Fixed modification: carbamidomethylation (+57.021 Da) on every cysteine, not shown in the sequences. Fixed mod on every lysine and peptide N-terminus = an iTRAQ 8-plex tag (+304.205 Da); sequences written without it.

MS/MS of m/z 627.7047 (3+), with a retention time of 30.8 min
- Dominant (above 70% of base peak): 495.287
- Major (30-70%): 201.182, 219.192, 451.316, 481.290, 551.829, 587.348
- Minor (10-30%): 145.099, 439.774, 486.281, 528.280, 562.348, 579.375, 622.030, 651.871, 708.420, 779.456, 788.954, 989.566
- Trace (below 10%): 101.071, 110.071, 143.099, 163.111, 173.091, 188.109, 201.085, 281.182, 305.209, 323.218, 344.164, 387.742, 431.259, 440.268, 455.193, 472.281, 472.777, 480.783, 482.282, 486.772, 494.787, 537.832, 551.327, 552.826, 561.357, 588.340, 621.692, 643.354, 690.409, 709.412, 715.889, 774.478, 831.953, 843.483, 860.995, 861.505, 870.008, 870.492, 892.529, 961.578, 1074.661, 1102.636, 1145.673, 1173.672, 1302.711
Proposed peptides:
1. RALESQLAEQK (0.99)
Theoretical neutral mass: 1880.0941 Da; Cleavages seen: 8 of 10; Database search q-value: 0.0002; Species: Penaeus vannamei; Observed mass: 1880.092 Da; Order not shown by the fragments: R1-L3
Annotation: imm(Q) = 101.071, internal-AE-CO = 173.091, internal-AE = 201.085, cleaved tag = 305.209, b3(2+) = 323.218, b4(2+) = 387.742, b5(2+) = 431.259, y1 = 451.316, b6-H2O(2+) = 486.281, b6-NH3(2+) = 486.772, b6(2+) = 495.287, b7(2+) = 551.829, y2-NH3 = 562.348, y2 = 579.375, b8(2+) = 587.348, precursor-H2O(3+) = 621.692, precursor-NH3(3+) = 622.030, b9-NH3(2+) = 643.354, b9(2+) = 651.871, y3-H2O = 690.409, y3 = 708.420, b10(2+) = 715.889, b4 = 774.478, y4 = 779.456, b5-H2O = 843.483, b5 = 861.505, y5 = 892.529, b6 = 989.566, a7 = 1074.661, b7 = 1102.636, b8 = 1173.672, b9 = 1302.711

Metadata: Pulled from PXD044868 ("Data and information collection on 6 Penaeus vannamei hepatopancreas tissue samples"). The sample derives from Penaeus vannamei. Shrimp (Penaeus vannamei) were injected with dsRNA against interferon regulatory factor (PvIRF) or control EGFP dsRNA, then infected with white spot syndrome virus 12 h later. Hepatopancreas was collected 12 h after infection, pooled into three subgroups per group, and profiled by iTRAQ quantitative proteomics. Sample details: material: hepatopancreas; treatment: white spot syndrome virus infection; time: 12 h post infection. Proteins were subjected to digestion with trypsin. Data acquired on Q Exactive HF.